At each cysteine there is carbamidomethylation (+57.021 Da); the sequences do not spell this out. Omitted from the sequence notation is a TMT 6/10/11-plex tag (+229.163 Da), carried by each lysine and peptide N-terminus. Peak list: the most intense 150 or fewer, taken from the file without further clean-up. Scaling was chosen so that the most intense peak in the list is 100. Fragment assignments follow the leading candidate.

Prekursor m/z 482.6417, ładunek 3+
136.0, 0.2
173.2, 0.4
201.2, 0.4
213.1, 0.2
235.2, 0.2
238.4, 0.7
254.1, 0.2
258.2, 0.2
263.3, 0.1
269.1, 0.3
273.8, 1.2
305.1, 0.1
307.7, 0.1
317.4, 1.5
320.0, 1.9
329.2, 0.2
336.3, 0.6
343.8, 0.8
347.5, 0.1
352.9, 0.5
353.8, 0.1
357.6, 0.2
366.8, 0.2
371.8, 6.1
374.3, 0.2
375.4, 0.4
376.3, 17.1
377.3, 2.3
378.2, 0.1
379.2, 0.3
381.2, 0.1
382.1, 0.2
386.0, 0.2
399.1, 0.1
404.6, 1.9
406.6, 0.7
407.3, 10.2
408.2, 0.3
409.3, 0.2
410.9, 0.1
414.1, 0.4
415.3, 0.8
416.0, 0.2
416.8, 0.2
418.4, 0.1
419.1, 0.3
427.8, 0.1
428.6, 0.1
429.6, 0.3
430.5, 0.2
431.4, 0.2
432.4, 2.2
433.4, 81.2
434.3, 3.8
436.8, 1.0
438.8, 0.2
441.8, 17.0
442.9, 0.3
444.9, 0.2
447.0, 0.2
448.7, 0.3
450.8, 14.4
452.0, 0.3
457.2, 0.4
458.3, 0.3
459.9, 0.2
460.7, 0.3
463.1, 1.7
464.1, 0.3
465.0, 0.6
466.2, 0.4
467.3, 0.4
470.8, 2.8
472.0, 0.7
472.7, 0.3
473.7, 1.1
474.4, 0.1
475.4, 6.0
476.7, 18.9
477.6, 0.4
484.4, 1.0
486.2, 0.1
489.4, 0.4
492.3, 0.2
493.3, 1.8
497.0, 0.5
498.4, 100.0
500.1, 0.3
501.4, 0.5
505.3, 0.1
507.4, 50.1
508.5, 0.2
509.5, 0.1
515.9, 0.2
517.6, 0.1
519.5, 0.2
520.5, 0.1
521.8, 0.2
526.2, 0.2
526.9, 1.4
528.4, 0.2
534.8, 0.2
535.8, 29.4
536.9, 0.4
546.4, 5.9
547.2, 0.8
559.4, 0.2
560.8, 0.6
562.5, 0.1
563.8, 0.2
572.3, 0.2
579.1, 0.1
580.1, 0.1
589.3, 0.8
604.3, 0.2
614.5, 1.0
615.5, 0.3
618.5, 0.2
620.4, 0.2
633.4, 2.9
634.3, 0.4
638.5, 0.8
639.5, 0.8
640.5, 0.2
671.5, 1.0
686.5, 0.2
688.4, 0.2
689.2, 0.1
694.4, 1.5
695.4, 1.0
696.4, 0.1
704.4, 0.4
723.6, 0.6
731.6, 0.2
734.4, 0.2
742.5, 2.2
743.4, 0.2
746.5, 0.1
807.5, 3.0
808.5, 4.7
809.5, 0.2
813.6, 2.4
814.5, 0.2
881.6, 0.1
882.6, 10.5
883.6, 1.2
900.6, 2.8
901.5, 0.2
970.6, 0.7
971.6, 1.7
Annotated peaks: 376.3 is y1+ +K, 433.4 is y2+ +G, 546.4 is y3+ +I, 633.4 is y4+ +S, 742.5 is b6+, 371.8 is b6++, 813.6 is b7+ +A, 407.3 is b7++, 900.6 is b8+ +S, 450.8 is b8++, 507.4 is b9++ +I, 535.8 is b10++ +G, 882.6 is b8-H2O+, 441.8 is b8-H2O++, 498.4 is b9-H2O++, 476.7 is parent-H2O+++, 377.3 is y1+ isotope, 434.3 is y2+ isotope, 547.2 is y3+ isotope, 634.3 is y4+ isotope, 743.4 is b6+ isotope, 814.5 is b7+ isotope, 883.6 is b8-H2O+ isotope, 901.5 is b8+ isotope
Plausible peptides:
1. ASILGAASIGK - confident, 99%
PTMs: only the fixed ones
Theoretical neutral mass: 1444.9019 Da
Error: +0.9 ppm
Intensity explained: 85%
Bond coverage: 5 of 10
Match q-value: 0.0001
From protein: Phospholipase DDHD1 (DDHD1, Q8NEL9)
Residues: 745-755
Neutral mass: 1444.903 Da
Residues whose order the peaks leave open: A1-A6

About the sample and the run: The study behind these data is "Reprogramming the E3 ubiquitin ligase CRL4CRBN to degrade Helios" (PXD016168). Species of origin: Homo sapiens. Sample conditions: run type: fraction series; strain: Jurkat; material: cells; health: T-cell acute lymphoblastic leukemia cell line; time: 4 hours; tmt channels: vehicle (DMSO) x3, ALV1 1 µM, ALV2 1 µM; fraction: 11. Proteins were cut into peptides with trypsin. Spectra were acquired by CID fragmentation; the instrument was Orbitrap Fusion Lumos. Fragment m/z values are accurate only to about 0.5.